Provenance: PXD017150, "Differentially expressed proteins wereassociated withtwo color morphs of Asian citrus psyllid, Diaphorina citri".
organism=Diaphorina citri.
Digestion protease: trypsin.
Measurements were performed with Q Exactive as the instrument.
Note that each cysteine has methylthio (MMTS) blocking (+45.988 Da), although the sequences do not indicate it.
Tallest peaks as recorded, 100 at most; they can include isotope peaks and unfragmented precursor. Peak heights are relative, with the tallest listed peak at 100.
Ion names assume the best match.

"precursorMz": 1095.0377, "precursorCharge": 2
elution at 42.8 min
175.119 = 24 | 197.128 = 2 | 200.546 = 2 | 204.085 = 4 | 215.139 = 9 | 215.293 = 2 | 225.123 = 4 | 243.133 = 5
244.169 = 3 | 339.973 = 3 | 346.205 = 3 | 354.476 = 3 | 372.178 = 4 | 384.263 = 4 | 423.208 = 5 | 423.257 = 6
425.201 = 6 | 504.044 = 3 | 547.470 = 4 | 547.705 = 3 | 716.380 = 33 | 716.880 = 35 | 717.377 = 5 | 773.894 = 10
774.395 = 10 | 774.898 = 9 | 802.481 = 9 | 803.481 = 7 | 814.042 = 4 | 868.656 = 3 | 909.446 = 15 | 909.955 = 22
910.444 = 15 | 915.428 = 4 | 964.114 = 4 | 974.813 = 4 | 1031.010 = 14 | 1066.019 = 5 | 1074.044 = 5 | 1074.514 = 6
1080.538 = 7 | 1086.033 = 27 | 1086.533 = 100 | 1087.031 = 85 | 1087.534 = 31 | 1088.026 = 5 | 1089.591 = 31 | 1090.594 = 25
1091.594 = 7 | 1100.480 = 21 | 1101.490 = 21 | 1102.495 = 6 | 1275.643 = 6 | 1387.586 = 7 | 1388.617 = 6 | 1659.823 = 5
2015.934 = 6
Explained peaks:
m/z 175.119: y1 +R
m/z 802.481: y7
m/z 1089.591: y10 +SAE
m/z 1275.643: y12 +AD
m/z 716.380: y13(2+) +R
m/z 773.894: y14(2+) +D
m/z 909.446: y17(2+) +AAE
m/z 243.133: b2 +EL
m/z 372.178: b3 +E
m/z 1100.480: b10
m/z 1387.586: b13 +SAE
m/z 384.263: y3-NH3
m/z 225.123: b2-H2O
m/z 425.201: b4-H2O
m/z 215.139: a2
m/z 1086.033: precursor-H2O(2+)
m/z 1086.533: precursor-NH3(2+)
m/z 716.880: y13(2+) 13C
m/z 717.377: y13(2+) 13C2
m/z 774.395: y14(2+) 13C
m/z 774.898: y14(2+) 13C2
m/z 803.481: y7 13C
m/z 909.955: y17(2+) 13C
m/z 1087.031: precursor-NH3(2+) 13C
m/z 1087.534: precursor-NH3(2+) 13C2
m/z 1090.594: y10 13C
m/z 1091.594: y10 13C2
m/z 1101.490: b10 13C
m/z 1102.495: b10 13C2
Top candidate: ELEAAEDRADSAESNLSLIR (prob. 90%)
Monoisotopic mass: 2188.0608 Da | Precursor error: +0.0 ppm | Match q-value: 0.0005 | Organism: Diaphorina citri | Neutral mass: 2188.061 Da | Stretches of unproven order: E1-L2, A4-E6, A9-D10, S11-E13, S14-I19